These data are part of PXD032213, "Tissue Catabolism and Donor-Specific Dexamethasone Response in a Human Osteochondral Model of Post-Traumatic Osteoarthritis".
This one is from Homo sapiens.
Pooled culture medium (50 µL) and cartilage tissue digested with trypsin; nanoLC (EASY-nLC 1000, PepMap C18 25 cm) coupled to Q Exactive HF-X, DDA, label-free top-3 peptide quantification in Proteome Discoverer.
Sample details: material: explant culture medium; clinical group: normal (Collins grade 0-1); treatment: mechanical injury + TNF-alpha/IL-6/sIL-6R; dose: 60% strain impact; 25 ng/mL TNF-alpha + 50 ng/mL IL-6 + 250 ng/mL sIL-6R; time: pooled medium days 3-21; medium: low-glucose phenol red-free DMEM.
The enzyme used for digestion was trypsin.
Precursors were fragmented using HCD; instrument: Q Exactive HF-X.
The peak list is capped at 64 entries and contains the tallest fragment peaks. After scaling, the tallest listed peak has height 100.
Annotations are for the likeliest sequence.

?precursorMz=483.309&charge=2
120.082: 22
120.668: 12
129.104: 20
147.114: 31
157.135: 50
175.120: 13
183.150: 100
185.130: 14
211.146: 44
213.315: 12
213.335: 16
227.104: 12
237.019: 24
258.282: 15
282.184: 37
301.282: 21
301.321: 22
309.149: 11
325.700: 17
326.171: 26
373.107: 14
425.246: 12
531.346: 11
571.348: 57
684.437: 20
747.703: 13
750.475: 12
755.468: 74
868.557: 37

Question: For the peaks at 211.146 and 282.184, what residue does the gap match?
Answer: They sit 71.038 apart, and that matches alanine (A) (residue mass 71.037).

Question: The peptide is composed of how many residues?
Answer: Residue count: 9.

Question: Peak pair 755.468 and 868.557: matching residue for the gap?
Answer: Gap: 113.089 | Match: leucine or isoleucine (L/I) | Residue mass: 113.084

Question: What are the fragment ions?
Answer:
- 147.114: y1
- 571.348: y5
- 684.437: y6
- 755.468: y7
- 868.557: y8
- 211.146: b2
- 282.184: b3
- 129.104: y1-H2O
- 183.150: a2
- 157.135: int(LA-CO)
- 185.130: int(LA)
- 227.104: int(PE)
- 425.246: int(PEVV)

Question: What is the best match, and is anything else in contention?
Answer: PLALPEVVK, high

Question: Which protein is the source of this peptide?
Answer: Olfactomedin-like protein 2B (OLFML2B, Q68BL8), residues 266 to 274.

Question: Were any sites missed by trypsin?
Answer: Zero.

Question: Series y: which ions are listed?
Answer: y1, y5, y6, y7 and y8.